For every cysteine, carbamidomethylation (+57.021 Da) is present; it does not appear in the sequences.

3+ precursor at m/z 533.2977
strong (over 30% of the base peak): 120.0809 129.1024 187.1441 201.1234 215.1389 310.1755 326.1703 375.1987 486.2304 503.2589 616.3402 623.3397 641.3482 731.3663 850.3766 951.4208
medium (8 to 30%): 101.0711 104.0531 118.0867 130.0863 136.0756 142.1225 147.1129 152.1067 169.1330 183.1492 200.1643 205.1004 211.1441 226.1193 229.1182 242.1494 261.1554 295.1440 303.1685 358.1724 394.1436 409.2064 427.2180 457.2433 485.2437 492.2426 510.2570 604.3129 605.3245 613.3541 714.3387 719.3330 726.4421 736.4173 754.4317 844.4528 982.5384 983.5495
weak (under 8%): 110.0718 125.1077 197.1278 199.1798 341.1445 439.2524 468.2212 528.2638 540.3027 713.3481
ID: IPLDTTLLDLQNNK 98%
Modifications: none
Elemental formula: C70H120N18O24
Monoisotopic mass: 1596.8723 Da
Precursor error: -0.6 ppm
Intensity explained: 63%
Taxon: Danio rerio
Precursor neutral mass: 1596.871 Da
Order taken from the database: I1-P2, L3-D4
Peak identities:
ion	m/z
immonium Q	101.07
y1-H2O	129.10
y1-NH3	130.09
y1	147.11
a2	183.15
int TL-CO	187.14
int TL-H2O	197.13
int LD-CO	201.12
b2	211.14
int TL	215.14
int LD	229.12
int LQ	242.15
y2	261.16
int PLD	326.17
y3-NH3	358.17
y3	375.20
int PLDT	427.22
b4	439.25
y4-H2O	485.24
y4-NH3	486.23
y4	503.26
int PLDTT	528.26
b5	540.30
a6	613.35
y5	616.34
b6-H2O	623.34
b6	641.35
y6-H2O	713.35
y6-NH3	714.34
a7	726.44
y6	731.37
b7-H2O	736.42
b7	754.43
y7	844.45
b9	982.54
b9 M+1	983.55

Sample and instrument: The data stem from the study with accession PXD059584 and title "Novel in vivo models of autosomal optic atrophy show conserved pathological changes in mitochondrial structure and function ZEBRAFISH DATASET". Species: Danio rerio. The sample: material: larval heads. Cleavage enzyme: trypsin. Instrument: Q Exactive. Fragment peaks have been charge-reduced to 1+ wherever their charge could be determined.